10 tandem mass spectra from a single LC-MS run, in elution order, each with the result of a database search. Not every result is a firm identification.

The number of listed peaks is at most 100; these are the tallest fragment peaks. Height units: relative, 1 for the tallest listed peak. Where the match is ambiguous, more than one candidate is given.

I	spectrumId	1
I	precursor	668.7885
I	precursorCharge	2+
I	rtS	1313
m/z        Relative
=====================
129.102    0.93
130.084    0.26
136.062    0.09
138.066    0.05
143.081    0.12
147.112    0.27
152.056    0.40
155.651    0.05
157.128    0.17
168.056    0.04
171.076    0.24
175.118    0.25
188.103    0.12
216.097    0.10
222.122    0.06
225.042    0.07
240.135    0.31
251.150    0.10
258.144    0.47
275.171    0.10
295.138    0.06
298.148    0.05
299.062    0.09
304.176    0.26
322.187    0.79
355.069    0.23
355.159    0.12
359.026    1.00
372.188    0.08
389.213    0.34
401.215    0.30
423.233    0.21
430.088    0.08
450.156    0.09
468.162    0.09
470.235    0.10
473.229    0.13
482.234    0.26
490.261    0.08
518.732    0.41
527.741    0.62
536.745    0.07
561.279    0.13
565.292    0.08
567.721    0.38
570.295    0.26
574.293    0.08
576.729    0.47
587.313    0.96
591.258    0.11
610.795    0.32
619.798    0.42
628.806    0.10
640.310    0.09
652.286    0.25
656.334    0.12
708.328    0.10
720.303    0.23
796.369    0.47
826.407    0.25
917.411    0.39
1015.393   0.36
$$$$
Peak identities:
- y1 +K, 147.112
- y2 +Q, 275.171
- y3 +N, 389.213
- y4 +T, 490.261
- y5 +P, 587.313
- y8 +TC(cam)S(ph), 1015.393
- y9 2+ +H, 576.729
- b3 +ALH, 322.187
- b4 +T, 423.233
- y1-H2O, 129.102
- y1-NH3, 130.084
- y2-NH3, 258.144
- y3-NH3, 372.188
- y4-NH3, 473.229
- y6-H3PO4, 656.334
- y8-H3PO4, 917.411
- y9-H3PO4 2+, 527.741
- y9-H2O 2+, 567.721
- b3-H2O, 304.176
- b6-H3PO4, 652.286
- p-H3PO4 2+, 619.798
- int. TN-CO, 188.103
- int. TN, 216.097
- int. LH, 251.150
ID: ALHTC(cam)S(ph)PTNQK
Posterior probability: 99%

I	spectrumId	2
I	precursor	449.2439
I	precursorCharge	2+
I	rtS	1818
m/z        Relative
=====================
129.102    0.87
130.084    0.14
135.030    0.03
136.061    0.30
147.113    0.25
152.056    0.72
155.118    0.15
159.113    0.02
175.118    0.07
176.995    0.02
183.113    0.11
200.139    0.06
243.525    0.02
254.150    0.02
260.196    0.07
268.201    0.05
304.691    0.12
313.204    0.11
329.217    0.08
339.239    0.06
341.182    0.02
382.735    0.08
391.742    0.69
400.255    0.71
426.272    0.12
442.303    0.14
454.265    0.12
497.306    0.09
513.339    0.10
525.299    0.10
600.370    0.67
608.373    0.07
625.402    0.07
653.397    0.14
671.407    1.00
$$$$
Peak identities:
- y1 +K, 147.113
- b2 +KA, 200.139
- b4 +SL, 400.255
- b5 +L, 513.339
- y1-H2O, 129.102
- y1-NH3, 130.084
- y6-H3PO4, 600.370
- y7-H3PO4, 671.407
- b2-NH3, 183.113
- b7-H3PO4, 653.397
ID: KASLLS(ph)AK
Posterior probability: 90%
Lower-ranked matches: KAS(ph)LLSAK 5%
The doubt is over which residue is modified.

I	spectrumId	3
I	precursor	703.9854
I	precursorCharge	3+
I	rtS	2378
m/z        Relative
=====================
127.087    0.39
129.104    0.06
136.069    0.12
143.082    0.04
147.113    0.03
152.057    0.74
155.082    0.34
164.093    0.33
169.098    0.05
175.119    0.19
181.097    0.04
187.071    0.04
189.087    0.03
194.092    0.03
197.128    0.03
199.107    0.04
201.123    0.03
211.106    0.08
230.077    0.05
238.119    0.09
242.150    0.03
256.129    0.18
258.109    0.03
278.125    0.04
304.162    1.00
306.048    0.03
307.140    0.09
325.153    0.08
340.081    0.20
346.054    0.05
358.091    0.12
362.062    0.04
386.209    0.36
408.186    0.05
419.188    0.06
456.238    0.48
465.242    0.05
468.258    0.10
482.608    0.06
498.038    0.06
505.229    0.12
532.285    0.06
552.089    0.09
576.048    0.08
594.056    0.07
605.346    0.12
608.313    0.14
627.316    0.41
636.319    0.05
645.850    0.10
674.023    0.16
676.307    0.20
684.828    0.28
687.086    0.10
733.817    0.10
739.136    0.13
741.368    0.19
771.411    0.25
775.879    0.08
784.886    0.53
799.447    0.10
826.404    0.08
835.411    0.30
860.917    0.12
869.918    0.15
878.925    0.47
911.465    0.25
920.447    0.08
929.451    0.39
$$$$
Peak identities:
- y1 +R, 175.119
- y2 +E, 304.162
- y3 +D, 419.188
- y6 +PVR, 771.411
- y6 2+, 386.209
- y8 2+ +GT(ph), 505.229
- y11 2+ +NID, 676.307
- y12 2+ +D, 733.817
- b2 +GP, 155.082
- b3 +T, 256.129
- y8-H3PO4, 911.465
- y8-H3PO4 2+, 456.238
- y11-H3PO4 2+, 627.316
- y12-H3PO4 2+, 684.828
- y13-H3PO4 2+, 741.368
- y14-H3PO4 2+, 784.886
- y15-H3PO4 2+, 835.411
- y16-H3PO4 2+, 878.925
- y17-H3PO4 2+, 929.451
- b3-H2O, 238.119
- b4-H2O, 325.153
- a2, 127.087
- int. PT-H2O, 181.097
- int. TS, 189.087
- int. PV, 197.128
- int. PT, 199.107
- int. SI, 201.123
- int. DN, 230.077
- int. PVRD, 468.258
ID: GPTSTSIDNIDGT(ph)PVRDER
Posterior probability: 99%

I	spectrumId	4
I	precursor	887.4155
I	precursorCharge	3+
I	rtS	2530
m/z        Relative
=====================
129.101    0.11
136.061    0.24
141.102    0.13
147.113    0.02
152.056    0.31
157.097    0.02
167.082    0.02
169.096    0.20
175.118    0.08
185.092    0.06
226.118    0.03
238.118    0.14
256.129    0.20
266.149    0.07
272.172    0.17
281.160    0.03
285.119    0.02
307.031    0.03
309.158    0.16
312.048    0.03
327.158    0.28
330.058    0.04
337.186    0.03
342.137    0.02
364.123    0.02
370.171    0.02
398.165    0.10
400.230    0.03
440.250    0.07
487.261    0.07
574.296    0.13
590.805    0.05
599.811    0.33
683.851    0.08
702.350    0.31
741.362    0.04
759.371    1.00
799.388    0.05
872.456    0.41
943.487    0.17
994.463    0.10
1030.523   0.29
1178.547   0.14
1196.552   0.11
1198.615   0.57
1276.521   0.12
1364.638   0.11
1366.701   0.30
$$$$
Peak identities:
- y1 +R, 175.118
- y2 +P, 272.172
- y3 +Q, 400.230
- y4 +S, 487.261
- y5 +S, 574.296
- y7 +GA, 702.350
- y8 +G, 759.371
- y9 +I, 872.456
- y10 +A, 943.487
- y11 +S, 1030.523
- y13 +PA, 1198.615
- y13 2+, 599.811
- y15 +PA, 1366.701
- y15 2+, 683.851
- b9, 799.388
- y8-H2O, 741.362
- y13-H2O 2+, 590.805
- b5-H2O, 398.165
- b14-H3PO4, 1196.552
- b14-H2O, 1276.521
- b16-H3PO4, 1364.638
- int. PA-CO, 141.102
- int. PA, 169.096
- int. QP, 226.118
- int. PTG-H2O, 238.118
- int. PTG, 256.129
- int. PAP, 266.149
- int. PAPA, 337.186
- int. PASAI, 440.250
ID: (ac)-ASGSAGKPTGEAAS(ph)PAPASAIGGASSQPR
Posterior probability: 85%

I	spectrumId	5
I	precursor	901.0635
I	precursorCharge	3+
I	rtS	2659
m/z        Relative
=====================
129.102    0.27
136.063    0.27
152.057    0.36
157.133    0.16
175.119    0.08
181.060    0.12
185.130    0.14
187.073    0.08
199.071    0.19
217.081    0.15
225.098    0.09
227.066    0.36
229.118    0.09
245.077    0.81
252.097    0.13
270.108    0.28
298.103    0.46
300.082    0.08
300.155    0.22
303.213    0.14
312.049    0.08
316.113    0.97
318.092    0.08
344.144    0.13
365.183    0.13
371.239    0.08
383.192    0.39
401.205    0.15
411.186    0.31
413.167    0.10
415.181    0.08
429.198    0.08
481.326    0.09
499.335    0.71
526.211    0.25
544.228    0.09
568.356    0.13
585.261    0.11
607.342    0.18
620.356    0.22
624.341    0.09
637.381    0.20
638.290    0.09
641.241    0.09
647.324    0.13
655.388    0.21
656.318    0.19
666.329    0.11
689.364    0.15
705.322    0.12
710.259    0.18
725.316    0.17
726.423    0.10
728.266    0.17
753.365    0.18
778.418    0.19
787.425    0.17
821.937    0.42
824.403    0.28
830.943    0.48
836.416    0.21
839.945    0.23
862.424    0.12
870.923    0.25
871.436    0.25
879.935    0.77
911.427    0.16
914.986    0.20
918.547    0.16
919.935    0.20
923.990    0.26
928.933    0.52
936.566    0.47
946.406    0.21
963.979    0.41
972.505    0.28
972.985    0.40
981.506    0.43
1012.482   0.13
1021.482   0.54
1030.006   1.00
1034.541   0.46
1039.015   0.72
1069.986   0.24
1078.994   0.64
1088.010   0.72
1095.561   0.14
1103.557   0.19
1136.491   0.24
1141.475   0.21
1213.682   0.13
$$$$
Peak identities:
- y2 +RK, 303.213
- y4 +PV, 499.335
- y5 +S(ph), 666.329
- y6 +S, 753.365
- y7 +A, 824.403
- y9 +PL, 1034.541
- y12 2+ +HAS(ph), 705.322
- b2 +ED, 245.077
- b3 +A, 316.113
- b4 +L, 429.198
- b5 +D, 544.228
- y1-H2O, 129.102
- y4-H2O, 481.326
- y5-H3PO4, 568.356
- y6-H3PO4, 655.388
- y7-H3PO4, 726.423
- y9-H3PO4, 936.566
- y10-H3PO4, 1103.557
- y16-H3PO4 2+, 836.416
- y17-H3PO4 2+, 879.935
- y19-H3PO4 2+, 972.985
- y21-H3PO4 2+, 1088.010
- b2-H2O, 227.066
- b3-H2O, 298.103
- b4-H2O, 411.186
- b5-H2O, 526.211
- b6-H2O, 641.241
- b7-H2O, 728.266
- a2, 217.081
- a4, 401.205
- int. AL-CO, 157.133
- int. AL, 185.130
- int. LD, 229.118
- int. DDS-H2O, 300.082
- int. DAL, 300.155
- int. DDS, 318.092
- int. LDD, 344.144
- int. DALD, 415.181
ID: EDALDDSVSSSSVHAS(ph)PLASS(ph)PVRK
Posterior probability: 98%

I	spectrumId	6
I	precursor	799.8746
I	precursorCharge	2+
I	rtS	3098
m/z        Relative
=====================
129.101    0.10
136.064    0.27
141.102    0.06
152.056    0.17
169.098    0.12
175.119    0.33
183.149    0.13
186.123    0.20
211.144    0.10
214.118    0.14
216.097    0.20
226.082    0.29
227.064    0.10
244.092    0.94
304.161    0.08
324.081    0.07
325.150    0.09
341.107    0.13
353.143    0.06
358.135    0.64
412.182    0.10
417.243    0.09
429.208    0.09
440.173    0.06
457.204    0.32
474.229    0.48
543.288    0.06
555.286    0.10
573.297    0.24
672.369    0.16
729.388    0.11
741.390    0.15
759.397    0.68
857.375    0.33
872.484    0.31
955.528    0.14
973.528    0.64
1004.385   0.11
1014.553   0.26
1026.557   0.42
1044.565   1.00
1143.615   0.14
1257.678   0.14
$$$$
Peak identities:
- y1 +R, 175.119
- y2 +E, 304.161
- y3 +L, 417.243
- y7, 857.375
- b2 +NE, 244.092
- b3 +N, 358.135
- b4 +V, 457.204
- y5-H3PO4, 573.297
- y6-H3PO4, 672.369
- y7-H3PO4, 759.397
- y8-H3PO4, 872.484
- y9-H3PO4, 973.528
- y10-H3PO4, 1044.565
- y12-H3PO4, 1257.678
- b2-H2O, 226.082
- b2-NH3, 227.064
- b3-NH3, 341.107
- b4-NH3, 440.173
- a2, 216.097
- a4, 429.208
- int. NV-CO, 186.123
- int. NV, 214.118
ID: NENVATLSVSS(ph)LER
Posterior probability: 60%
Lower-ranked matches: NENVATLSVS(ph)SLER 40%
The doubt is over which residue is modified.

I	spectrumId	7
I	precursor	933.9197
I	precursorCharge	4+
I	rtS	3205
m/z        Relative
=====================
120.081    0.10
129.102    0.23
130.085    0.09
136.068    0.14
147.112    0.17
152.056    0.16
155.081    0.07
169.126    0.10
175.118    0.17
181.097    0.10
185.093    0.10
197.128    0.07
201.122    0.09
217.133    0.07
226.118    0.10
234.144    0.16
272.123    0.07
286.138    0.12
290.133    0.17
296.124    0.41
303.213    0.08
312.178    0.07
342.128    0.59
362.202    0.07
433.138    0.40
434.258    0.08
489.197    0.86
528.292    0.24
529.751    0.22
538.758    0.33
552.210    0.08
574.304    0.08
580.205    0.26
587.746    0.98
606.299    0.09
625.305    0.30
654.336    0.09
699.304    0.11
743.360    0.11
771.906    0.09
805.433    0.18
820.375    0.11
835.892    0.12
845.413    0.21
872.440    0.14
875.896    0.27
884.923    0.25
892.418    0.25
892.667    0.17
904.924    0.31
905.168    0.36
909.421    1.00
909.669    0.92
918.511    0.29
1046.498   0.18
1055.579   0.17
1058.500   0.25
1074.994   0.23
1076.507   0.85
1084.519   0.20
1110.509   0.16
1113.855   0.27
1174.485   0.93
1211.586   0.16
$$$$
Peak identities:
- y1 +K, 147.112
- y2 +S, 234.144
- y4 +SL, 434.258
- y7 +EEL, 805.433
- y8 +L, 918.511
- y9 +H, 1055.579
- y9 2+, 528.292
- y29 3+, 1113.855
- y1-H2O, 129.102
- y1-NH3, 130.085
- b3-H3PO4, 296.124
- p-H3PO4 4+, 909.421
- p-H3PO4 4+ M+1, 909.669
ID: S(ph)PEGEQEDRPGLHAYEKEDSDEVHLEELSLSK
Posterior probability: 45%
Lower-ranked matches: SPEGEQEDRPGLHAY(ph)EKEDSDEVHLEELSLSK 15%
The doubt is over which residue is modified.

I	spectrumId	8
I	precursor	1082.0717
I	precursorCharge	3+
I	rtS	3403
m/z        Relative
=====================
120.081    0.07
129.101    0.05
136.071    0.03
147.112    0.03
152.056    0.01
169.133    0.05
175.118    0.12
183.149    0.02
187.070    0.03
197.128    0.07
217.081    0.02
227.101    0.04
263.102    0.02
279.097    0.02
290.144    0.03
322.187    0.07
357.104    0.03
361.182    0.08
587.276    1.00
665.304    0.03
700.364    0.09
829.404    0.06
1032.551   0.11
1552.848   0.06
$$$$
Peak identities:
- y1 +R, 175.118
- y2 +D, 290.144
- y3 +A, 361.182
- y5 +PE, 587.276
- y6 +I, 700.364
- y7 +E, 829.404
- b2 +YD, 279.097
- int. EG, 187.070
- int. DT, 217.081
- int. PE, 227.101
- int. FD, 263.102
- Imm-F, 120.081
ID: YDTNNNEEEEGEQFDFDS(ph)GDEIPEADR
Posterior probability: 75%
Lower-ranked matches: YDT(ph)NNNEEEEGEQFDFDSGDEIPEADR 10%
The doubt is over which residue is modified.

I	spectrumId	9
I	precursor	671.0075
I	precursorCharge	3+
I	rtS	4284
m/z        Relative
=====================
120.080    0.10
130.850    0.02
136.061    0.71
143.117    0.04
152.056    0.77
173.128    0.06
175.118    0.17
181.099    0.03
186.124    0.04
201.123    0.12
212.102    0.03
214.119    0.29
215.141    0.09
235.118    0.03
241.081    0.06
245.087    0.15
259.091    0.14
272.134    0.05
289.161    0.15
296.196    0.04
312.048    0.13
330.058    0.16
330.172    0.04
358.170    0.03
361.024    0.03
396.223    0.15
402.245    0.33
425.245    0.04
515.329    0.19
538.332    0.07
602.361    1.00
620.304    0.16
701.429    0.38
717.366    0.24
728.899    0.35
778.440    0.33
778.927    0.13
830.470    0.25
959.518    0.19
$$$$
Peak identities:
- y1 +R, 175.118
- y2 +N, 289.161
- y3 +L, 402.245
- y4 +I, 515.329
- y5 +S, 602.361
- y6 +V, 701.429
- y7 +E, 830.470
- y8 +E, 959.518
- y2-NH3, 272.134
- b5-H2O, 538.332
ID: KNSLISS(ph)LEEEVSILNR
Posterior probability: 40%
Lower-ranked matches: KNS(ph)LISSLEEEVSILNR 30%; KNSLIS(ph)SLEEEVSILNR 30%
The doubt is over which residue is modified.

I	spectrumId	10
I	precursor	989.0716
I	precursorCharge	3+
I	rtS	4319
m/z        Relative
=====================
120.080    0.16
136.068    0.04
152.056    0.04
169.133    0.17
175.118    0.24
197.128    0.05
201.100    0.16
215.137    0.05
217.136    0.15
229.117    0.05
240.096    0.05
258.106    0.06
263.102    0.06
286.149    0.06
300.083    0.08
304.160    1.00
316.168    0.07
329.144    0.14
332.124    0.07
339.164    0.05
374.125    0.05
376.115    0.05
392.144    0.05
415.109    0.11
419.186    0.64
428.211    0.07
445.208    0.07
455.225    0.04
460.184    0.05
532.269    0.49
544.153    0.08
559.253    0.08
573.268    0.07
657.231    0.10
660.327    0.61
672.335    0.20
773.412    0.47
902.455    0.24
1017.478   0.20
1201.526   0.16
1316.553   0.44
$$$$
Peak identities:
- y1 +R, 175.118
- y2 +E, 304.160
- y3 +D, 419.186
- y4 +I, 532.269
- y5 +Q, 660.327
- y6 +L, 773.412
- y7 +E, 902.455
- y8 +D, 1017.478
- b3 +LMA, 316.168
- b4 +E, 445.208
- b5 +Q, 573.268
- b6 +V, 672.335
- y2-H2O, 286.149
- y10-H3PO4, 1201.526
- y11-H3PO4, 1316.553
- a2, 217.136
- int. DL, 229.117
- int. EQ-H2O, 240.096
- int. EQ, 258.106
- int. FD, 263.102
- int. AEQ, 329.144
- int. MAE, 332.124
- int. MED, 376.115
- int. DEF, 392.144
- int. AEQV, 428.211
- int. MAEQ, 460.184
- Imm-F, 120.080
ID: LMAEQVMEDEFDLDS(ph)DDELQIDER
Posterior probability: 99%

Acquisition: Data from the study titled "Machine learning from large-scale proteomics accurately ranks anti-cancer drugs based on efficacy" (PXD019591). Sample source (organism): Homo sapiens. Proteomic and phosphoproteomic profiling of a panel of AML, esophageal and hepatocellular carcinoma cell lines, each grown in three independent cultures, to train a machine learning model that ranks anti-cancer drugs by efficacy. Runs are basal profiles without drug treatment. Recorded for this sample: material: cancer cell line. The peptides result from digestion with trypsin. For these measurements the instrument was Q Exactive Plus.